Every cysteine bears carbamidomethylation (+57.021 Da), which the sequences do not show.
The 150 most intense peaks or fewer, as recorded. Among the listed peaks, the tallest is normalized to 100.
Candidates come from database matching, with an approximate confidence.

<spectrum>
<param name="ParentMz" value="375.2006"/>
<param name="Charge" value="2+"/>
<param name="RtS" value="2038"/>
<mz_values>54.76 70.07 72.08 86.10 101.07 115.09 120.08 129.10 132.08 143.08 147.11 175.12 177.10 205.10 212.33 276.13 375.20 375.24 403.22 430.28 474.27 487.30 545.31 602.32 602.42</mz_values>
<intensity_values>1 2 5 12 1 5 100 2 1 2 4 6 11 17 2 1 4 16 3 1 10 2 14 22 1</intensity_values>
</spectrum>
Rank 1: FGAALRD (leaning, 70%); alternatively anything else (doubtful, 30%)
Measured neutral mass: 748.387 Da
Fragment matches: imm(L/I) (86.10); int AA-CO (115.09); imm(F) (120.08); int AA (143.08); a2 (177.10); b2 (205.10); b3 (276.13); y3 (403.22); y4 (474.27); y5 (545.31); y6 (602.32)

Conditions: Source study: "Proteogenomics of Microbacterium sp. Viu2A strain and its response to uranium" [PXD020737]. The biological source of the sample is Microbacterium sp. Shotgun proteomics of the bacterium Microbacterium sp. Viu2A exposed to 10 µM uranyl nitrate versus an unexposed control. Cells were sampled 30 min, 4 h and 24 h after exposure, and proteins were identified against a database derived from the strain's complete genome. The sample: strain: Viu2A. Cleaved with trypsin. Data acquired on Q Exactive HF.